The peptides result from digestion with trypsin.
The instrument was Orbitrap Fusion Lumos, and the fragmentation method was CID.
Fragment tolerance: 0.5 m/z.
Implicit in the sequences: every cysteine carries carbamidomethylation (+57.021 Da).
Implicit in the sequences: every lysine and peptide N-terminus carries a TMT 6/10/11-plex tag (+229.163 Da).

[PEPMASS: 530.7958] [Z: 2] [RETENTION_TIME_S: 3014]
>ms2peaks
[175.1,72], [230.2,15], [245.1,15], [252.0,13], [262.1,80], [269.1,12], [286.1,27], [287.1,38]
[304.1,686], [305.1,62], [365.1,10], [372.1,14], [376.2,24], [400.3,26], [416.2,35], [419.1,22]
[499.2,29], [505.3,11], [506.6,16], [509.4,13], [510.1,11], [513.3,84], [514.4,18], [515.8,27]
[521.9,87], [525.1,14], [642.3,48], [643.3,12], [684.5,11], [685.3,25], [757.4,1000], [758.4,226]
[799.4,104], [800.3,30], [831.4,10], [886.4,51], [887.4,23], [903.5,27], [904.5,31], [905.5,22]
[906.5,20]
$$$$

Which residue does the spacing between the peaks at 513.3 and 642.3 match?
A gap of 129.0 fits glutamate (E), residue mass 129.0.

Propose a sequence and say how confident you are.
GLLEDER (almost certain)

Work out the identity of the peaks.
175.1 y1; 286.1 y2-H2O; 304.1 y2; 400.3 b2; 419.1 y3; 513.3 b3; 514.4 b3 13C; 521.9 p-H2O²⁺; 642.3 b4; 757.4 b5; 758.4 b5 13C; 886.4 b6; 887.4 b6 13C

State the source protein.
Coiled-coil domain-containing protein 136 (CCDC136, Q96JN2), residues 91 to 97 (other genes whose proteins hold it: 1).

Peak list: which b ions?
b2, b3, b4, b5 and b6.

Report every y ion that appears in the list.
y1, y2 and y3.